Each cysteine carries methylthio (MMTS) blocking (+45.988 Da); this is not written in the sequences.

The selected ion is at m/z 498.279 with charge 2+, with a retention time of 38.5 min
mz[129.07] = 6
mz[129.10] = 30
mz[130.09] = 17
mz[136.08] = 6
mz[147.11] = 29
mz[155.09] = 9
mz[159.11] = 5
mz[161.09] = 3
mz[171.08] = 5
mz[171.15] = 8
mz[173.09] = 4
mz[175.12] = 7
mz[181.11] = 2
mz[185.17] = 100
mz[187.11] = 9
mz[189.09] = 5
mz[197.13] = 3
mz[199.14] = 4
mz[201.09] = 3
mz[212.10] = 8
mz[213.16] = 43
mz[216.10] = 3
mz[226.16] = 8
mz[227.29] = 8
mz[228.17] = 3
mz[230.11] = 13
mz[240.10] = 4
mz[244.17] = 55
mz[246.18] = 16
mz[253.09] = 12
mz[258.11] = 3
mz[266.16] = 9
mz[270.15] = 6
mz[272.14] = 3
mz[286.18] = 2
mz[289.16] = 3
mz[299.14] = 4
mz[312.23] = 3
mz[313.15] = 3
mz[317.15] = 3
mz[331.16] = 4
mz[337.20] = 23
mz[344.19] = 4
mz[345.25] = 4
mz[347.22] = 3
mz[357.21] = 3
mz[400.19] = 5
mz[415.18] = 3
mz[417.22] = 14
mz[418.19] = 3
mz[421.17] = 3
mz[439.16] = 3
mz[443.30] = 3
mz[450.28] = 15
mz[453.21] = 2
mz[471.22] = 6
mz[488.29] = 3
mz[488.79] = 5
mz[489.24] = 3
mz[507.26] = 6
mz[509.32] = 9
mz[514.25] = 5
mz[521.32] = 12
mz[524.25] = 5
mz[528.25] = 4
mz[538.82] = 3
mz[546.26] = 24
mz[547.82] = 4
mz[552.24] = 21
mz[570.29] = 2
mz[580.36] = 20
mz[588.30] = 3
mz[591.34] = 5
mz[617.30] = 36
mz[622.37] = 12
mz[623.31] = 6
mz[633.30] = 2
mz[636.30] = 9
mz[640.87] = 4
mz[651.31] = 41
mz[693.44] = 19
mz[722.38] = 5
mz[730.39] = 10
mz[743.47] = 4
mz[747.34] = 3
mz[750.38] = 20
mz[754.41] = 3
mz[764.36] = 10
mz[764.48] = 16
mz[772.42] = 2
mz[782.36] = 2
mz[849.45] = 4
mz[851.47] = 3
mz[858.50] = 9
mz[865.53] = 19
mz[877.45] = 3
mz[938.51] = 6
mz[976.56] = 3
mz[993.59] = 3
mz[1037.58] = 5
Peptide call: HDEGLVVVK
ID confidence: near certain, 99%
Molecular formula: C44H74N12O14
Calculated mass: 994.5447 Da
Backbone bonds with an ion: 7 of 8
Precursor neutral mass: 994.543 Da
Identified fragments: 147.11 -> y1 | 246.18 -> y2 | 345.25 -> y3 | 743.47 -> y7 | 858.50 -> y8 | 253.09 -> b2 | 439.16 -> b4 | 552.24 -> b5 | 651.31 -> b6 | 750.38 -> b7 | 849.45 -> b8 | 129.10 -> y1-H2O | 130.09 -> y1-NH3 | 228.17 -> y2-H2O | 633.30 -> b6-H2O | 524.25 -> a5 | 722.38 -> a7

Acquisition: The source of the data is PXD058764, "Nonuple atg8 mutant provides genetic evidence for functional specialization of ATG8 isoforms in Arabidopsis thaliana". This sample is of Arabidopsis thaliana origin. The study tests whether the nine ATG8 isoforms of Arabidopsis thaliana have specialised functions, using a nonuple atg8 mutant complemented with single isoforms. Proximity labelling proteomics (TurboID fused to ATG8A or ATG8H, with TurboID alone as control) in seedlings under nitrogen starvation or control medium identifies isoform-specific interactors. Seedlings in ½ MS or nitrogen-free ½ MS overnight, 50 µM biotin 1 h; streptavidin pull-down, on-bead trypsin digestion; nanoLC C18 120 min gradient, Orbitrap Exploris 480 DDA with FAIMS (CV −45/−60/−75 V). Recorded for this sample: strain: Col-0; material: seedlings, 7-day-old; extract: streptavidin pull-down of biotinylated proteins, on-bead trypsin digest. The peptides result from digestion with trypsin. The fragmentation method was HCD, and the measurements were made on Orbitrap Exploris 480.